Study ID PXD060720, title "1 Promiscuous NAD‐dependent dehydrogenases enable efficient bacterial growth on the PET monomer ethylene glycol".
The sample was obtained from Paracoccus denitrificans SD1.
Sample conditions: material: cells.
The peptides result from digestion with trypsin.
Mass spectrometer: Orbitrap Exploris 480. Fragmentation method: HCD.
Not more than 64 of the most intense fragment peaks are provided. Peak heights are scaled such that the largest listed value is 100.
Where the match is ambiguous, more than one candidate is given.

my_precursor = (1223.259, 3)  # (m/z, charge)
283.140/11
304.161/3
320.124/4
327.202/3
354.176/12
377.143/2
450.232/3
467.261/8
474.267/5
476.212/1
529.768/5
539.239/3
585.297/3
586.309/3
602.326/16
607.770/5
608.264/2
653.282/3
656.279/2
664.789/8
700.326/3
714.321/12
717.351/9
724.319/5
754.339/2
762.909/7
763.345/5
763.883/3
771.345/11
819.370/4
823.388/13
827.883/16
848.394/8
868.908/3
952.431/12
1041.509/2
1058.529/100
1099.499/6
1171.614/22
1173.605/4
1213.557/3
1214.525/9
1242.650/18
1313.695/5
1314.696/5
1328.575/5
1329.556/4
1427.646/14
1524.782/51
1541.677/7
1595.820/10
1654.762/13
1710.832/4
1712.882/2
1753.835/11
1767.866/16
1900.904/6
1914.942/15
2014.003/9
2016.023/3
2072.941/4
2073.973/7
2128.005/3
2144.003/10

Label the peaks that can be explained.
283.140 internal APN; 304.161 y2; 320.124 internal FGD; 327.202 internal VNI; 354.176 internal APNA; 377.143 internal FDN; 467.261 internal PNAAL; 474.267 y4; 476.212 internal FDNV; 529.768 y9^2; 539.239 b5; 585.297 y5-NH3; 586.309 y10^2; 602.326 y5; 607.770 b11^2; 653.282 b6; 656.279 b12-NH3^2; 664.789 b12^2; 700.326 y6-NH3; 714.321 b13^2; 717.351 y6; 724.319 b7; 771.345 b14^2; 819.370 b15-NH3^2; 823.388 b8; 827.883 b15^2; 848.394 y7; 868.908 b16-NH3^2; 952.431 b9; 1041.509 y9-NH3; 1058.529 y9; 1099.499 b10; 1171.614 y10; 1213.557 b23^2; 1214.525 b11; 1242.650 y11; 1313.695 y12; 1314.696 y12 M+1; 1328.575 b12; 1427.646 b13; 1524.782 y14; 1541.677 b14; 1595.820 y15; 1654.762 b15; 1710.832 y16; 1753.835 b16; 1767.866 y17; 1900.904 b17; 1914.942 y18; 2014.003 y19; 2072.941 b19; 2144.003 b20

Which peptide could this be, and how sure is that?
MQAAHNAVEFDNVNIVFGDAPNAALPLMDQGLER (secure)

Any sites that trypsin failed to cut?
No.

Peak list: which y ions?
y2, y4, y5, y6, y7, y9, y10, y11, y12, y14, y15, y16, y17, y18 and y19.

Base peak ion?
The identity of the m/z 1058.529 peak is y9: the last 9 residues (PLMDQGLER), charge 1+.